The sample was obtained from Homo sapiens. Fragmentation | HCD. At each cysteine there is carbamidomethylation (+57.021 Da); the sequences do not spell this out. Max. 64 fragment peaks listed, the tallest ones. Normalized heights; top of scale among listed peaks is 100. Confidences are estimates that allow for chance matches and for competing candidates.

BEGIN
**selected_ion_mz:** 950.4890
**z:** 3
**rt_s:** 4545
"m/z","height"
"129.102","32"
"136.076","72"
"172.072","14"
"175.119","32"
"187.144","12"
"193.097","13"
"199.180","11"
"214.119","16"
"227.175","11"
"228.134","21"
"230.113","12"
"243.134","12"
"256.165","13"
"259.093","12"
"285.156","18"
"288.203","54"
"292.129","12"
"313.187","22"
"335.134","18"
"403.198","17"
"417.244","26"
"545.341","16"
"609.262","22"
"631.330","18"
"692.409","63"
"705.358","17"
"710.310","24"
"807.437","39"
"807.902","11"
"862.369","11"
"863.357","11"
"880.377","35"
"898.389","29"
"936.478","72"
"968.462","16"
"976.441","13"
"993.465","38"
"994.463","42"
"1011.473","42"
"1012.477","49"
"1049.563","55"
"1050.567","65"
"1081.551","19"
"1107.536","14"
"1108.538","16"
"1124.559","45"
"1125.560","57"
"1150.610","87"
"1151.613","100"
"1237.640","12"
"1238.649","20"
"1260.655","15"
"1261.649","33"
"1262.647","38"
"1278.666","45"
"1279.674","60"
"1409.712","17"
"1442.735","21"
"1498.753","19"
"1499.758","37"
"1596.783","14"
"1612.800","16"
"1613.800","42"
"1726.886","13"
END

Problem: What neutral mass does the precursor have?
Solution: The m/z less the proton mass (1.00728), all multiplied by 3, is 2848.445 Da.

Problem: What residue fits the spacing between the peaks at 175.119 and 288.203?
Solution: The gap is 113.084, which matches leucine or isoleucine (L/I), residue mass 113.084.

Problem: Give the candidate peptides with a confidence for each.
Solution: (+43.01)-GLEEHTSTLLLNGYQTLEDFKELR
Estimated probability: 0.99

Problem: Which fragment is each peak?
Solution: y1 +R (175.119), y2 +L (288.203), y3 +E (417.244), y4 +K (545.341), y5 +F (692.409), y6 +D (807.437), y7 +E (936.478), y8 +L (1049.563), y9 +T (1150.610), y10 +Q (1278.666), y12 +GY (1498.753), y13 +N (1612.800), b2 +(+43.01)-GL (214.119), b5 +EEH (609.262), b6 +T (710.310), b8 +ST (898.389), b9 +L (1011.473), b10 +L (1124.559), b11 +L (1237.640), y10-18 (1260.655), y10-17 (1261.649), y10-17^2 (631.330), b8-18 (880.377), b9-18 (993.465), int. NG (172.072), int. LL-28 (199.180), int. LL (227.175), int. LN (228.134), int. QT (230.113), int. LE (243.134), int. EE (259.093), int. LNG (285.156), int. YQ (292.129), int. NGY (335.134), imm. Y (136.076), b9-18 iso1 (994.463), b9 iso1 (1012.477), y8 iso1 (1050.567), b10 iso1 (1125.560), y9 iso1 (1151.613), y10-17 iso1 (1262.647), y10 iso1 (1279.674)

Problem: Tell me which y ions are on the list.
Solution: y1, y2, y3, y4, y5, y6, y7, y8, y9, y10, y12 and y13.

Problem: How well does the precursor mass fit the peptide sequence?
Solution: From the calculated m/z, 950.4820, an error of +7.3 ppm follows.

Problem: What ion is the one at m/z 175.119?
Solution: The signal at m/z 175.119 corresponds to y1, namely the last residue (R), charge 1+.